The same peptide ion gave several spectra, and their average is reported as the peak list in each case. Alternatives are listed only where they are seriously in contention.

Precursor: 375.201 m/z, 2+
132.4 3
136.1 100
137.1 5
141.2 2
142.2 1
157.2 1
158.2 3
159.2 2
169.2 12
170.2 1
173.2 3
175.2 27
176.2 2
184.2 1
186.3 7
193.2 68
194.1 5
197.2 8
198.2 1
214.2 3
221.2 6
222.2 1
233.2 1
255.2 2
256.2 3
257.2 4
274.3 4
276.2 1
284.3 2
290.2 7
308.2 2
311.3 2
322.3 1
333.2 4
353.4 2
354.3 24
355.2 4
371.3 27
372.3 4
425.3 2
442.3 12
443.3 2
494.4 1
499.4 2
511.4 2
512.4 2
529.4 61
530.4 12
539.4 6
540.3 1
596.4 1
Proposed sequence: GYSAPVR, confident, 99%
Molecular formula: C33H52N10O10 | Calculated monoisotopic mass: 748.3868 Da | Share of listed intensity explained: 80% | Cleavages seen: 5 of 6
Annotation:
- 175.2: y1
- 274.3: y2
- 371.3: y3
- 442.3: y4
- 529.4: y5
- 221.2: b2
- 158.2: y1-NH3
- 257.2: y2-NH3
- 354.3: y3-NH3
- 425.3: y4-NH3
- 511.4: y5-H2O
- 290.2: b3-H2O
- 193.2: a2
- 136.1: immonium Y
- 355.2: y3-NH3 isotope
- 372.3: y3 isotope
- 443.3: y4 isotope
- 530.4: y5 isotope

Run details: This one is from Zea mays. MS2 fragmentation method: HCD. Fragment masses are of low resolution, good to about 0.5 m/z.